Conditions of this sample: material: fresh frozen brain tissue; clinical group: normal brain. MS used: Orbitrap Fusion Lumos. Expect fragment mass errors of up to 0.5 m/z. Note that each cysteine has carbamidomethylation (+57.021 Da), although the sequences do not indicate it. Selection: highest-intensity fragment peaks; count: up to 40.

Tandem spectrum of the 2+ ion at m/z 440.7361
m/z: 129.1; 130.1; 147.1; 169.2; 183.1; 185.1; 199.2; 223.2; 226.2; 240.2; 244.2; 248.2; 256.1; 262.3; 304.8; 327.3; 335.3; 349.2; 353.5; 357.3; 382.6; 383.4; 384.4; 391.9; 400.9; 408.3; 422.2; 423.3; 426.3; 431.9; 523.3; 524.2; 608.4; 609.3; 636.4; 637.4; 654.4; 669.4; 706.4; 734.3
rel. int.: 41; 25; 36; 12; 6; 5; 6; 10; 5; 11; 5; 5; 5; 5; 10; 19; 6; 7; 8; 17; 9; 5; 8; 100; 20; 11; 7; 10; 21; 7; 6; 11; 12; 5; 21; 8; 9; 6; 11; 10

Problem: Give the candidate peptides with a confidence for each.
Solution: LSRS[+79.9663]PLK
Estimated probability: 90%

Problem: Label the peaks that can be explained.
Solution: 147.1 [y1+], 384.4 [y6++], 734.3 [b6+], 129.1 [y1-H2O+], 669.4 [y6-H3PO4+], 335.3 [y6-H3PO4++], 183.1 [b2-H2O+], 523.3 [b5-H3PO4+], 262.3 [b5-H3PO4++], 636.4 [b6-H3PO4+], 706.4 [a6+], 357.3 [y3+ or b3+], 426.3 [b4-H3PO4+ or y4-H3PO4+], 524.2 [y4+ or b4+], 391.9 [parent-H3PO4++], 431.9 [parent-H2O++], 637.4 [b6-H3PO4+ 13C]

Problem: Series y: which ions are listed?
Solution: y1 and y6.

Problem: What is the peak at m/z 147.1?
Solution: m/z 147.1, ion y1+, the last residue (K), charge 1+.

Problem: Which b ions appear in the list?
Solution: b6.